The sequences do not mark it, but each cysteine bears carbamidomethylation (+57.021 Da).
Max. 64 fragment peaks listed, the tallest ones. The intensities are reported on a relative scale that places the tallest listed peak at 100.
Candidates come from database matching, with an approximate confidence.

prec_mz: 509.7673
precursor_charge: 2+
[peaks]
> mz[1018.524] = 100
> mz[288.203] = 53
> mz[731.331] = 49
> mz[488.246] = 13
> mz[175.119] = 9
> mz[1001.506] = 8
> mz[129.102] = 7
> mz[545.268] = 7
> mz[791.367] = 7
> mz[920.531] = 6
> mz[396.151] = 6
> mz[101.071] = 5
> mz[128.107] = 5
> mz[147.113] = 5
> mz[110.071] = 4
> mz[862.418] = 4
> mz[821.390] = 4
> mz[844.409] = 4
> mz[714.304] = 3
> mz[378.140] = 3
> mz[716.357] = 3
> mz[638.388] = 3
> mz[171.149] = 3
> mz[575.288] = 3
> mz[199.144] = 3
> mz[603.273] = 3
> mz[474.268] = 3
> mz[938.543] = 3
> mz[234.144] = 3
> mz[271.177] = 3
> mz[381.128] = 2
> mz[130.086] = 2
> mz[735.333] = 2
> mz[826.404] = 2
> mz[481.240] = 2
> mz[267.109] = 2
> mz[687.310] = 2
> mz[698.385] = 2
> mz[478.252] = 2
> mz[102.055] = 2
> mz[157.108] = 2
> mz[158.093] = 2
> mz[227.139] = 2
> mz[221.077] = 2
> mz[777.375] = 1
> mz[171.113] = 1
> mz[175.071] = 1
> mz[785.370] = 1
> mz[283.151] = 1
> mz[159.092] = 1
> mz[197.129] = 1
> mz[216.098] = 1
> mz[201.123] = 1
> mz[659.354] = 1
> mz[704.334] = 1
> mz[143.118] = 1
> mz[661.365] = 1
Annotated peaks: 175.119 -> y1 +R; 288.203 -> y2 +I; 474.268 -> y4 +AD; 862.418 -> y8; 545.268 -> b5; 731.331 -> b7 +AD; 844.409 -> b8 +I; 157.108 -> y1-18; 158.093 -> y1-17; 271.177 -> y2-17; 714.304 -> b7-17; 826.404 -> b8-18; 1018.524 -> prec
Assignment: RSVSDADIR - highly likely
PTMs: none; Bond coverage: 4 of 8; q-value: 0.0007; Measured neutral mass: 1017.520 Da; Order not fixed by the main ion series: S2-D5, A6-D7

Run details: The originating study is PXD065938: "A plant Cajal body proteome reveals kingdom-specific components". The sample was obtained from Nicotiana benthamiana. Conditions of this sample: material: leaf nuclear fractions and isolated Cajal bodies; extract: fluorescence-activated sorted nuclei and particles, crosslink reversed; method: label-free, Orbitrap Exploris 480, top20 HCD; pooled peak list. Proteolysis: trypsin. Fragment m/z values are singly charged equivalents where a charge could be assigned, and as recorded otherwise.